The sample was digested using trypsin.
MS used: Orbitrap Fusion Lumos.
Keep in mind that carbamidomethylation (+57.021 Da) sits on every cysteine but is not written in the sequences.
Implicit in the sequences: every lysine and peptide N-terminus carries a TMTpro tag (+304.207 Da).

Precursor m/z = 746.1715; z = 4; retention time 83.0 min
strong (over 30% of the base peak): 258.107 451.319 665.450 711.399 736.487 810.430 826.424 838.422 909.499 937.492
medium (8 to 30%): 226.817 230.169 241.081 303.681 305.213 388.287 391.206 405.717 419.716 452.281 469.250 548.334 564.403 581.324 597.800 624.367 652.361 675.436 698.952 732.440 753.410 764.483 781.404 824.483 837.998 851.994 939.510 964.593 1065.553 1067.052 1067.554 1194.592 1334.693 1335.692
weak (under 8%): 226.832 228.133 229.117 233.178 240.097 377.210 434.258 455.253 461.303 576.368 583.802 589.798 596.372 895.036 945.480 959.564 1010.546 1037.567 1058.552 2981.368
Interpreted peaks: y1 +K at 451.319, y2 +L at 564.403, y3 +T at 665.450, y4 +A at 736.487, y6 +DI at 964.593, y7²⁺ +K at 698.952, y9²⁺ +DY at 837.998, b1 +F at 452.281, b2 +T[+27.9949] at 581.324, b3 +A at 652.361, b4 +E at 781.404, b5 +G at 838.422, b6 +V at 937.492, b7 +Q at 1065.553, b8 +E at 1194.592, b13²⁺ at 1067.052, a3 at 624.367, a4 at 753.410, a5 at 810.430, a6 at 909.499, internal-VQ at 228.133, internal-ID at 229.117, internal-QE-H2O at 240.097, internal-QE at 258.107, internal-KD at 548.334, internal-YK at 596.372, internal-DYK at 711.399, internal-IDYK at 824.483, internal-DYKD at 826.424, intact tag at 305.213, b13²⁺ M+1 at 1067.554
Rank 1: FT[+27.9949]AEGVQEIDYKDIATLK
Certainty: 0.90
Elemental formula: C117[13C]21H220N24[15N]6O41 | Error: -0.3 ppm | Matched intensity: 69% | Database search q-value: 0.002 | Stretches of unproven order: D10-Y11